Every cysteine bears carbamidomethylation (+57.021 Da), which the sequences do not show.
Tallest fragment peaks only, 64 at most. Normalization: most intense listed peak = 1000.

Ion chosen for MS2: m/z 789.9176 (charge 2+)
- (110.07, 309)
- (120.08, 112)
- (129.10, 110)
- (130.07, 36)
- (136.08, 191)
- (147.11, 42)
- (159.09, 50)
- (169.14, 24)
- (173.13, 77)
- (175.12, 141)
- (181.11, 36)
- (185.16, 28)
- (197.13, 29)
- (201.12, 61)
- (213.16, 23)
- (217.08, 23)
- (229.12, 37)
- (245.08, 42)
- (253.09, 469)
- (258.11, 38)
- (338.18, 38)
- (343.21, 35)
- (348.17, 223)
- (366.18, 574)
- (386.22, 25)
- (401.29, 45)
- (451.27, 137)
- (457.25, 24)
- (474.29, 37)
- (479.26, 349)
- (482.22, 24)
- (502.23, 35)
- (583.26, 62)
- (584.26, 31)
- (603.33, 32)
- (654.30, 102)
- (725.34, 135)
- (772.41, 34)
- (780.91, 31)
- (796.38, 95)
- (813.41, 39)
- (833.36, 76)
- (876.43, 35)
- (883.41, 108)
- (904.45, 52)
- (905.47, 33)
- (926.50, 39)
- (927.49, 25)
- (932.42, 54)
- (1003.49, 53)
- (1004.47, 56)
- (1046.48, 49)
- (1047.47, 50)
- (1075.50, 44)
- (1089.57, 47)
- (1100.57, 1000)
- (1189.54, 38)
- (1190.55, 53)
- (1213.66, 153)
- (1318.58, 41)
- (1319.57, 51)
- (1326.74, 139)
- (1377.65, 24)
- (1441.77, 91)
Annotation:
y1 +R 175.12
y4 +EWI 603.33
y7 +ATE 904.45
y9 +PV 1100.57
y10 +I 1213.66
y11 +I 1326.74
y12 +D 1441.77
b2 +HD 253.09
b3 +I 366.18
b4 +I 479.26
y3-NH3 457.25
b3-H2O 348.17
a3 338.18
a4 451.27
precursor-H2O(2+) 780.91
internal-PV 197.13
internal-DI-CO 201.12
internal-DI 229.12
immonium H 110.07
immonium W 159.09
Candidates:
1. HDIIPVATEEWIR, probability 99%
Elemental formula: C72H111N19O21
Monoisotopic mass: 1577.8202 Da
Precursor mass error: +0.3 ppm
Backbone bonds with an ion: 7 of 12
Protein: Protein stoned-B (A0A7M7TDC4)
Residues: 872-884
Species: Nasonia vitripennis
Precursor neutral mass: 1577.821 Da
Order taken from the database: P5-V6, A7-E9, E10-I12

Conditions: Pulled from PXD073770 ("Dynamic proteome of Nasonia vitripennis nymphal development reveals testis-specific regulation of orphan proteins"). Sampled organism(s): Nasonia vitripennis. Proteins were subjected to digestion with trypsin. Instrument | Q Exactive HF.